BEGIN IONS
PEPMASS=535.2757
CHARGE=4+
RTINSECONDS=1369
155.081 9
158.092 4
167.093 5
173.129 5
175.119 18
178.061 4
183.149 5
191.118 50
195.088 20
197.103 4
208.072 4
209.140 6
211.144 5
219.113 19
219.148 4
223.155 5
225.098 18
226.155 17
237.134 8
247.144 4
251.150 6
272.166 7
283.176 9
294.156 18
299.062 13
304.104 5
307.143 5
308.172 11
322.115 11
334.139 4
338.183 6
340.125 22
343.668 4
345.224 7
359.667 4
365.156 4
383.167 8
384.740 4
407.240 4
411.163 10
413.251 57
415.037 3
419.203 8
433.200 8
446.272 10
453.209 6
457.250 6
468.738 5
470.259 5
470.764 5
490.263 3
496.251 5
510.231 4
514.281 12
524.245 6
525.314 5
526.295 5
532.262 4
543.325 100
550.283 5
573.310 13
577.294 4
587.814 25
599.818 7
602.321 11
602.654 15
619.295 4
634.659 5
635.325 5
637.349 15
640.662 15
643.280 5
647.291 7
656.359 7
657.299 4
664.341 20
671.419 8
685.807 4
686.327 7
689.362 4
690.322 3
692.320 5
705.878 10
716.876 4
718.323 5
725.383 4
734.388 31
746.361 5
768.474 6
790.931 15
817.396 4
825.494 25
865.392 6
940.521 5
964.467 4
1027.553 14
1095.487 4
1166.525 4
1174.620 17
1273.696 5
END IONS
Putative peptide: FADSHLGHVFSDGPKPTGLR (99%)
PTMs: none | Precursor error: +1.5 ppm | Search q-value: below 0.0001 | Protein: Multifunctional fusion protein (msrA, B6EQ87) | Organism: Aliivibrio salmonicida | Measured neutral mass: 2137.074 Da | Order not fixed by the main ion series: G18-L19
Peak assignments: 155.08 -> GP internal, 158.09 -> y1-17, 167.09 -> GH-28 internal, 175.12 -> y1, 191.12 -> a2, 195.09 -> GH internal, 197.10 -> SH-28 internal, 209.14 -> HV-28 internal, 219.11 -> b2, 219.15 -> VF-28 internal, 223.16 -> HL-28 internal, 225.10 -> SH internal, 226.16 -> PK internal, 237.13 -> HV internal, 247.14 -> VF internal, 251.15 -> HL internal, 272.17 -> y5^2+, 283.18 -> GPK internal, 294.16 -> GHV internal, 308.17 -> HLG internal, 322.12 -> DSH-18 internal, 334.14 -> b3, 338.18 -> SHL internal, 340.13 -> DSH internal, 345.22 -> y3, 384.74 -> y7^2+, 407.24 -> LGHV internal, 411.16 -> ADSH internal, 413.25 -> y8^2+, 433.20 -> b8^2+, 446.27 -> y4, 453.21 -> DSHL internal, 470.76 -> y9^2+, 514.28 -> y10^2+, 525.31 -> y5-18, 526.30 -> y5-17, 543.33 -> y5, 573.31 -> y16^3+, 587.81 -> y11^2+, 602.32 -> y17^3+, 602.65 -> y17^3+ iso1, 637.35 -> y12^2+, 640.66 -> y18^3+, 657.30 -> b12^2+, 664.34 -> y19^3+, 671.42 -> y6, 685.81 -> b13^2+, 705.88 -> y13^2+, 725.38 -> y14-18^2+, 734.39 -> y14^2+, 768.47 -> y7, 790.93 -> y15^2+, 825.49 -> y8, 865.39 -> b8, 940.52 -> y9, 964.47 -> b9, 1027.55 -> y10, 1174.62 -> y11, 1273.70 -> y12

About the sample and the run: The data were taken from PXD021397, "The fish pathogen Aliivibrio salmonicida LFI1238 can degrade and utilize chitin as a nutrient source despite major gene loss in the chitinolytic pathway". The biological source of the sample is Aliivibrio salmonicida LFI1238. The sample: strain: LFI1238; medium: minimal medium with 1% beta-chitin as sole carbon source; time: mid-exponential phase. Protease used: trypsin. Instrument used: Q Exactive. Fragmentation used: HCD.